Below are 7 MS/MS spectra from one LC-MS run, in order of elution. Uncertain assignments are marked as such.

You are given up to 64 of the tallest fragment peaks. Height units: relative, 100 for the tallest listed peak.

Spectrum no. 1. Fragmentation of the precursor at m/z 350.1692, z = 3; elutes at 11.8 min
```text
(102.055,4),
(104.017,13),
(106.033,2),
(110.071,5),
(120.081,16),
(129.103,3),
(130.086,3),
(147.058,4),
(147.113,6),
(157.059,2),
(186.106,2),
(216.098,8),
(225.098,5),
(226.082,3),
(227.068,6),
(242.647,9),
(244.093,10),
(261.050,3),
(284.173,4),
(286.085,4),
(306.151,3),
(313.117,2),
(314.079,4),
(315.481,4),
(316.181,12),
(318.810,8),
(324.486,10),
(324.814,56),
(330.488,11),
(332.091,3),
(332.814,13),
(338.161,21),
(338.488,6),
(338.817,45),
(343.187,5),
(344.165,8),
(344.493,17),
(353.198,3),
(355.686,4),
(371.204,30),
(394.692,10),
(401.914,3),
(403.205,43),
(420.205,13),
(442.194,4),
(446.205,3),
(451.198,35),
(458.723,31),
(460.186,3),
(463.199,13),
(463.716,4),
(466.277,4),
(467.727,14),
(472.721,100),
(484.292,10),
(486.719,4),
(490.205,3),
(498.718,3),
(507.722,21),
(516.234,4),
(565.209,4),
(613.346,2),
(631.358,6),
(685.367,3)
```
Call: NEC[Propionamide]FLSHK [0.90]
Mods: propionamide on C3 | Chemical formula: C45H69N13O14S | Precursor neutral mass: 1047.486 Da
Peak labels: imm. E = 102.055, imm. H = 110.071, imm. F = 120.081, y1-H2O = 129.103, y1-NH3 = 130.086, y1 = 147.113, y3^2 = 186.106, a2 = 216.098, b2-H2O = 226.082, b2-NH3 = 227.068, y4^2 = 242.647, b2 = 244.093, y2 = 284.173, y5^2 = 316.181, precursor-H2O^3 = 344.165, precursor-NH3^3 = 344.493, y3 = 371.204, y6-NH3^2 = 394.692, y6^2 = 403.205, y7-H2O^2 = 458.723, y4-H2O = 466.277, y7^2 = 467.727, y4 = 484.292, b4 = 565.209, y5-H2O = 613.346, y5 = 631.358

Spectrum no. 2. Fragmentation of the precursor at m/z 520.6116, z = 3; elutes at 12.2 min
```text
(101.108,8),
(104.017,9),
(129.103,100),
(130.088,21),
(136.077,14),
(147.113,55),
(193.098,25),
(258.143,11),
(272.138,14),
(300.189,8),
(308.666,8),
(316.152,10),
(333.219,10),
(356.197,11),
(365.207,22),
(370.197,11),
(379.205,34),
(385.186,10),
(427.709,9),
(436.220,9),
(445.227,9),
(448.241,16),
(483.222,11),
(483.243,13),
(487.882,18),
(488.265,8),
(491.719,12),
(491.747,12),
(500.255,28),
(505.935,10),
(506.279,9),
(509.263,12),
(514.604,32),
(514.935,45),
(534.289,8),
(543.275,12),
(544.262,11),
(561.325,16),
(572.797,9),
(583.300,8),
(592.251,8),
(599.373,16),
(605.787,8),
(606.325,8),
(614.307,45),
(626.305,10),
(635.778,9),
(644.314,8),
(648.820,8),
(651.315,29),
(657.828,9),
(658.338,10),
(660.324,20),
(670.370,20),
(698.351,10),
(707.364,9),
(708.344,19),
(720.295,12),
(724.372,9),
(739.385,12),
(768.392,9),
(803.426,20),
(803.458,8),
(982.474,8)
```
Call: GYKH[Carbamidomethyl]TLNQIDSVK [0.70] or GYK[Carbamidomethyl]HTLNQIDSVK [0.05]
Too few site-determining ions to place the modification firmly.
Precursor neutral mass: 1558.813 Da
Peak labels, taking the likeliest candidate: imm. K = 101.108, y1-H2O = 129.103, y1-NH3 = 130.088, imm. Y = 136.077, y1 = 147.113, a2 = 193.098, b4^2 = 272.138, int IDS = 316.152, y3 = 333.219, b6-H2O^2 = 370.197, b6^2 = 379.205, b7-NH3^2 = 427.709, b7^2 = 436.220, y4 = 448.241, b8-NH3^2 = 491.747, b8^2 = 500.255, precursor-H2O^3 = 514.604, precursor-NH3^3 = 514.935, b4 = 543.275, y5 = 561.325, b10-NH3^2 = 605.787, y10^2 = 606.325, b10^2 = 614.307, b5-H2O = 626.305, b5 = 644.314, b11-H2O^2 = 648.820, b11^2 = 657.828, y11^2 = 670.370, b12-H2O^2 = 698.351, b12^2 = 707.364, b6-H2O = 739.385, y7 = 803.426, b8-NH3 = 982.474

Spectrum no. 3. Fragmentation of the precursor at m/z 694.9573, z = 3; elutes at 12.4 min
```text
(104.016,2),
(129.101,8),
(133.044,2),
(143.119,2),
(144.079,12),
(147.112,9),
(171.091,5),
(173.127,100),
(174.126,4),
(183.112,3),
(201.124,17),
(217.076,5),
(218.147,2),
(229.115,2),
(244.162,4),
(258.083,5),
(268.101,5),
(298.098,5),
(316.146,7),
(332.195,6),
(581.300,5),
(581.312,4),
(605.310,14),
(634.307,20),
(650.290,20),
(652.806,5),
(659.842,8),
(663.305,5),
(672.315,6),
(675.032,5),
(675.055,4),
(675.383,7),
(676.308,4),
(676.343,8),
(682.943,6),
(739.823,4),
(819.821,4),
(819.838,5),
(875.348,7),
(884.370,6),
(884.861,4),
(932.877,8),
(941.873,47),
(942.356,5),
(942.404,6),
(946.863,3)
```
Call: SLDEC[Carbamidomethyl]C[Propionamide]HSESSTAC[Carbamidomethyl]LNAK [0.85]
Mods: carbamidomethylation on C5, propionamide on C6 and carbamidomethylation on C14 | Chemical formula: C80H131N25O34S3 | Precursor neutral mass: 2081.850 Da
Peak labels: y1-H2O = 129.101, imm. C(cam) = 133.044, y1 = 147.112, a2 = 173.127, b2-H2O = 183.112, b2 = 201.124, y2 = 218.147, b3 = 316.146, y3 = 332.195, y5 = 605.310, y12^2 = 652.806, y6 = 676.343, y13^2 = 739.823, y14^2 = 819.838, y15-H2O^2 = 875.348, y15^2 = 884.370, y16-H2O^2 = 932.877, y16^2 = 941.873

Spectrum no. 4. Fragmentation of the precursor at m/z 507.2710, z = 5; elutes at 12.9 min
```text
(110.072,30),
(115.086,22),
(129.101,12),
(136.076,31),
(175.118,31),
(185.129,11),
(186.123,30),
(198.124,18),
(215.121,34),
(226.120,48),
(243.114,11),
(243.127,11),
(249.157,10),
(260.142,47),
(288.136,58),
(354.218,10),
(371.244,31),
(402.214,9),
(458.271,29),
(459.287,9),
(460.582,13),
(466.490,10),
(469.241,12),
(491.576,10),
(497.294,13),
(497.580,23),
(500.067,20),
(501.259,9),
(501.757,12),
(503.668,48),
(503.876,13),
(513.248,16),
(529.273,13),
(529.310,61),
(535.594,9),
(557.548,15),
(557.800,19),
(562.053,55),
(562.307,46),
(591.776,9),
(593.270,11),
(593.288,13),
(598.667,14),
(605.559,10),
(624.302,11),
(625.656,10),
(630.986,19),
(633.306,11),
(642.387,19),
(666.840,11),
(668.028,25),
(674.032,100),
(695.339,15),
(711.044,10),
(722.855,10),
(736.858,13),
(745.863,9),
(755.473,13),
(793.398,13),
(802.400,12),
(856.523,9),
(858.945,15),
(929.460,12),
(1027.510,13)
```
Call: IC[Propionamide]PQPEEHRIQHHTLLASPVR [0.70]
Precursor neutral mass: 2531.319 Da
Peak labels: imm. H = 110.072, y1 = 175.118, int LA = 185.129, y3^2 = 186.123, int PQ-CO = 198.124, int PQ = 226.120, a2 = 260.142, b2 = 288.136, y3-NH3 = 354.218, y3 = 371.244, y4 = 458.271, y9^2 = 497.294, precursor-H2O^5 = 503.668, b4 = 513.248, y5 = 529.310, b5-NH3 = 593.270, b14^3 = 593.288, y15^3 = 598.667, b15^3 = 630.986, y6 = 642.387, y17^3 = 674.032, y7 = 755.473, y8 = 856.523

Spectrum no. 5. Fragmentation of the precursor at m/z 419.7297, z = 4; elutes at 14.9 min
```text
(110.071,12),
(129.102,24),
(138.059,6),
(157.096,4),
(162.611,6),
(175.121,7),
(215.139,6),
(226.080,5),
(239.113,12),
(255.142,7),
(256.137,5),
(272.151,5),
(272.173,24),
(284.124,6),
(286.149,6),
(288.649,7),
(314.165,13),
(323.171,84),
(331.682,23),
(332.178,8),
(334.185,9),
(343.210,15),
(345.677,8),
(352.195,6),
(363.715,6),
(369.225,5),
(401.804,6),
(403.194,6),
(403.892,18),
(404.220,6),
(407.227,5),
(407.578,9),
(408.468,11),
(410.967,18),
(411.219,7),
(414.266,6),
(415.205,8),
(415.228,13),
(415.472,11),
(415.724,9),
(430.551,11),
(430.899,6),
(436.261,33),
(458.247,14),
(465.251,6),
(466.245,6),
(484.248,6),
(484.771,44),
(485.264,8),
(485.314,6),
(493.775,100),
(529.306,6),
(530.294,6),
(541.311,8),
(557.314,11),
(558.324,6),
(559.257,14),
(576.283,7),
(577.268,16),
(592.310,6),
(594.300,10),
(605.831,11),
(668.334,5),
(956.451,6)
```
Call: HTLNQ[Ammonia-loss]IDSVKVWPR [0.65] or HTLN[Ammonia-loss]QIDSVKVWPR [0.05]
Too few site-determining ions to place the modification firmly.
Precursor neutral mass: 1674.890 Da
Peak labels, taking the likeliest candidate: imm. H = 110.071, y1 = 175.121, int TL = 215.139, int NQ[Ammonia-loss] = 226.080, b2 = 239.113, y2-NH3 = 255.142, y2 = 272.173, b3-H2O = 334.185, y5^2 = 343.210, b6^2 = 345.677, b3 = 352.195, b7^2 = 403.194, y10^3 = 404.220, precursor-H2O^4 = 415.228, precursor-NH3^4 = 415.472, precursor-NH3^4+i = 415.724, y7^2 = 436.261, y3 = 458.247, b4 = 466.245, y8-H2O^2 = 484.771, y8-NH3^2 = 485.264, y8^2 = 493.775, y9-H2O^2 = 541.311, y4 = 557.314, b5-H2O = 559.257, b5 = 577.268, y10^2 = 605.831

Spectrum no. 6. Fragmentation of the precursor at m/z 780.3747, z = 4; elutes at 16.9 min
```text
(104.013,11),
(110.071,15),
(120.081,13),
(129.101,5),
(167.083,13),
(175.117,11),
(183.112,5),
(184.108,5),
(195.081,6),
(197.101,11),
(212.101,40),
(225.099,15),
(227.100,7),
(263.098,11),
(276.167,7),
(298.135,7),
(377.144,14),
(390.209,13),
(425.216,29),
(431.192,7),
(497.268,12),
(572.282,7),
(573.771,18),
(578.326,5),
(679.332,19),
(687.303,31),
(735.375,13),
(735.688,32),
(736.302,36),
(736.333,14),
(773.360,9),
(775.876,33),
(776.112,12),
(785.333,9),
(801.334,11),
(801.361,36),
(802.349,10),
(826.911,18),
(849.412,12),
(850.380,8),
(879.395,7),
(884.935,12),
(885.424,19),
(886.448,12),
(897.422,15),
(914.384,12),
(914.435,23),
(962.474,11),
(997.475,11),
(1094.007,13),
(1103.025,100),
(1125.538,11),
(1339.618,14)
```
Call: none found
Precursor neutral mass: 3117.470 Da

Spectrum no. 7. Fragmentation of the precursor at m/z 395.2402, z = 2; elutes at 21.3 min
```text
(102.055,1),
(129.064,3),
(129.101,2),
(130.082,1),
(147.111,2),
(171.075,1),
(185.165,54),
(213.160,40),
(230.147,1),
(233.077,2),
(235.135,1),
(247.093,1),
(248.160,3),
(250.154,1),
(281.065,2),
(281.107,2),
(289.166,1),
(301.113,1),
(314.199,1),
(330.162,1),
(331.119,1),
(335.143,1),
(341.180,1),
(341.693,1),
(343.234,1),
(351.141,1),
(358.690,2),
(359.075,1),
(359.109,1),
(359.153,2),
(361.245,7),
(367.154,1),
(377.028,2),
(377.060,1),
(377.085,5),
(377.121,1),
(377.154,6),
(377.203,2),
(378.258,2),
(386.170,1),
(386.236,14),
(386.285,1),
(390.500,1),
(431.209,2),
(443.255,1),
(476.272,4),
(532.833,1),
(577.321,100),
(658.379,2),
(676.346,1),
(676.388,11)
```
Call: LVTDLTK [0.90]
Mods: none | Chemical formula: C35H64N8O12 | Precursor neutral mass: 788.466 Da
Peak labels: y1-H2O = 129.101, y1 = 147.111, a2 = 185.165, b2 = 213.160, y2-H2O = 230.147, y2 = 248.160, y5^2 = 289.166, y3-H2O = 343.234, y3 = 361.245, precursor-H2O^2 = 386.236, y4 = 476.272, y5 = 577.321, y6-H2O = 658.379, y6 = 676.388

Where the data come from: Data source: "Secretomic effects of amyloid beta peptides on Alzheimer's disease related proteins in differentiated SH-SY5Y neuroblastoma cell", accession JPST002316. The origin of the sample is Homo sapiens. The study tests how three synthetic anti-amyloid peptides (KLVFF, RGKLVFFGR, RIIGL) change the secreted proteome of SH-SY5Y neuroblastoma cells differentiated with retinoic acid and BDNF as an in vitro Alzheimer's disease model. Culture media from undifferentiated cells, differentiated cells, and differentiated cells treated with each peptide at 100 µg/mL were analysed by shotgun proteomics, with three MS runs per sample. Sample details: strain: SH-SY5Y; material: culture medium (secretome); differentiation: retinoic acid and BDNF; dose: 100 µg/mL; medium: DMEM with 10% FBS; method: nanoLC ZenoTOF 7600 DDA. Proteins were cut into peptides with trypsin. The experiment used HCD for fragmentation.